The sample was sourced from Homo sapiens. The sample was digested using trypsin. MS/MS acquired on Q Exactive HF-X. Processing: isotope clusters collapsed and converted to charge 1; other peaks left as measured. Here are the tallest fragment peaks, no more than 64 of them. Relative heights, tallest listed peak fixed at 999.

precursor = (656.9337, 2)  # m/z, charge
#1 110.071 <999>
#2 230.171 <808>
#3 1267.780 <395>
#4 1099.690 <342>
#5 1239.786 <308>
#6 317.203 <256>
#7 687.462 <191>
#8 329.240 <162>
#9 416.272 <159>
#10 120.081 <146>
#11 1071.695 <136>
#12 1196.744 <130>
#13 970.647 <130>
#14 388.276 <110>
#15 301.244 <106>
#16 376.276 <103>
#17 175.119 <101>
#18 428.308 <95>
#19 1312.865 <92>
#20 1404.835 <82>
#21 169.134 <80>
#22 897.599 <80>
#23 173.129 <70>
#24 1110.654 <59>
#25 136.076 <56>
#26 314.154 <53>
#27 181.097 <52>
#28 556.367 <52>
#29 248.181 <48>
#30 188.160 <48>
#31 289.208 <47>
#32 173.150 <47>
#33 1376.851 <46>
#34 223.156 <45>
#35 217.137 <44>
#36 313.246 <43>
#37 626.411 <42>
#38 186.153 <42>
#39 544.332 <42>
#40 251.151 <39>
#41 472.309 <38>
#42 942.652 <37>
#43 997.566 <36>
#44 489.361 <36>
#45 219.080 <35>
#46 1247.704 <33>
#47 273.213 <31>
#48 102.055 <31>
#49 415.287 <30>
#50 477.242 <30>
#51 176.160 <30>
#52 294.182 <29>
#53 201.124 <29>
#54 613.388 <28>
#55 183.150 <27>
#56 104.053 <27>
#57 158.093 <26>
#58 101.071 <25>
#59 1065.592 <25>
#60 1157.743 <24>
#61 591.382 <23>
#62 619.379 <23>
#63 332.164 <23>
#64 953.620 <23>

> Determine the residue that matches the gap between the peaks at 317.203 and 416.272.
The peaks are 99.069 apart, matching valine (V) with residue mass 99.068.

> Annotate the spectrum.
230.17 is intact tag | 289.21 is a1 | 317.20 is b1 | 376.28 is y1 | 388.28 is a2 | 416.27 is b2 | 489.36 is y2 | 626.41 is b4 | 687.46 is y4 | 897.60 is y6 | 1312.87 is precursor

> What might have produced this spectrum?
[TMT6plex]-SVPLPTLK[TMT6plex] - 98%

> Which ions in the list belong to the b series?
b1, b2 and b4.